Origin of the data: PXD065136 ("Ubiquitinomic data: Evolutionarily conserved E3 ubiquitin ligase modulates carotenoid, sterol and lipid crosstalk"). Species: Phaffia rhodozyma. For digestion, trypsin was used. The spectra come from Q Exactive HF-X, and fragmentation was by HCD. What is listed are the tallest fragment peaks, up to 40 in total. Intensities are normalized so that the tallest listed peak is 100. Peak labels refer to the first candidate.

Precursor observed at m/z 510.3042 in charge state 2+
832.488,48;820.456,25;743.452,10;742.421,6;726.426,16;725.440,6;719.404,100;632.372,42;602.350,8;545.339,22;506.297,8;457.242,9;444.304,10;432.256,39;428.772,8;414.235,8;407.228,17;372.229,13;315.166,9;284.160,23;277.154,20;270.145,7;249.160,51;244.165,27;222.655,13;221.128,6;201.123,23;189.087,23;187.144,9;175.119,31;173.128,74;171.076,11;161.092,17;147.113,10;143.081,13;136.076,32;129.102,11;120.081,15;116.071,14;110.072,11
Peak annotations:
mz,ion
175.119,y1 +R
444.304,y3 +LR
743.452,y6 +LAD
372.229,y6++
428.772,y7++ +I
277.154,b2 +YI
725.440,y6-H2O
726.426,y6-NH3
249.160,a2
136.076,immonium Y
Leading candidate: YILADLRR
Match probability: 0.98
Could also be: none in contention
Mods: none | Formula: C46H78N14O12 | Theoretical neutral mass: 1018.5924 Da | Precursor error: +1.5 ppm | Explained intensity: 23% | From protein: Argininosuccinate synthase (A0A0F7SMM1) | Organism: Phaffia rhodozyma | Observed mass: 1018.594 Da | Residues the ladder does not order: L3-D5, L6-R7
Likely interfering peptide: STLSSIGLSR (2+, m/z 510.79): b2 189.087, y4 432.256, y5 545.339, y6 632.372, y7 719.404, y8 832.488